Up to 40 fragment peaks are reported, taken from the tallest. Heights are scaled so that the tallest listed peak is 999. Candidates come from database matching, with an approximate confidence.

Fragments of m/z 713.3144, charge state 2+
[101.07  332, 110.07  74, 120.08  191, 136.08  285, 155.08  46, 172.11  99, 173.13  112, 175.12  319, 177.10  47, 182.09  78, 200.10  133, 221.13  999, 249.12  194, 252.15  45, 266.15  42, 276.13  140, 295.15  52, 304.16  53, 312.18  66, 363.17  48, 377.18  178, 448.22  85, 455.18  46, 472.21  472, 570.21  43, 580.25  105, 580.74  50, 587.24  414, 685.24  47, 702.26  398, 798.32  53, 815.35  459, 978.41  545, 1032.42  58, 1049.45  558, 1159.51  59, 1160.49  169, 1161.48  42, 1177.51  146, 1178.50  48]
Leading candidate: TFQAYLDDC[Carbamidomethyl]HR
ID confidence: very high
Molecular formula: C61H88N18O20S; Theoretical neutral mass: 1424.6143 Da; Error: -0.0 ppm; Explained intensity: 92%; Bond coverage: 9 of 10; Neutral mass: 1424.614 Da; Stretches of unproven order: T1-F2
Fragment annotation:
[101.07  332 "Q immonium", 110.07  74 "H immonium", 120.08  191 "F immonium", 136.08  285 "Y immonium", 155.08  46 "unknown", 172.11  99 "internal-QA-CO", 173.13  112 "unknown", 175.12  319 "y1", 177.10  47 "unknown", 182.09  78 "unknown", 200.10  133 "internal-QA", 221.13  999 "a2", 249.12  194 "b2", 252.15  45 "unknown", 266.15  42 "unknown", 276.13  140 "internal-FQ", 295.15  52 "y2-NH3", 304.16  53 "unknown", 312.18  66 "y2", 363.17  48 "internal-QAY", 377.18  178 "b3", 448.22  85 "b4", 455.18  46 "y3-NH3", 472.21  472 "y3", 570.21  43 "y4-NH3", 580.25  105 "y9-H2O++", 580.74  50 "y9-NH3++", 587.24  414 "y4", 685.24  47 "y5-NH3", 702.26  398 "y5", 798.32  53 "y6-NH3", 815.35  459 "y6", 978.41  545 "y7", 1032.42  58 "y8-NH3", 1049.45  558 "y8", 1159.51  59 "unknown", 1160.49  169 "y9-NH3", 1161.48  42 "unknown", 1177.51  146 "y9", 1178.50  48 "unknown"]

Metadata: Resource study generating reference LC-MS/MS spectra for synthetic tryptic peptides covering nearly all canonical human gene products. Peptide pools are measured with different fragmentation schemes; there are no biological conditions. The spectra were recorded with HCD fragmentation. No biological sample was used; the peptides were synthesised.